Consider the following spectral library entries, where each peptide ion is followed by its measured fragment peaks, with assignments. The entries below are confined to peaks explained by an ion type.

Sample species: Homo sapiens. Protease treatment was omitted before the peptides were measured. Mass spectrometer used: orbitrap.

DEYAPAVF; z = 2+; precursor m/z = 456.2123
70.066 72 Imm-P
72.082 100 Imm-V
120.081 92 Imm-F
136.076 22 Imm-Y
143.118 12 int. AV-CO
166.087 99 y1
169.098 19 int. AP
171.113 6 int. AV
217.083 8 a2
240.136 9 int. APA
245.078 20 b2
268.167 8 int. PAV
408.141 19 b3
479.178 9 b4
Conf.: 90%

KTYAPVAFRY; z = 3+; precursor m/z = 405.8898
84.080 41 Imm-K-NH3
112.088 4 Imm-R-NH3
120.082 14 Imm-F
136.076 65 Imm-Y
169.134 6 int. PV-CO
182.082 25 y1
191.118 6 int. AF-CO
197.129 4 int. PV
219.113 4 int. AF
321.158 11 y2-NH3
338.184 5 y2
375.213 5 int. AFR
446.243 9 b4-H2O
464.252 77 b4
485.250 27 y3
556.289 100 y4
561.305 14 b5
655.357 17 y5
660.371 4 b6
1215.650 28 p
Conf.: 99%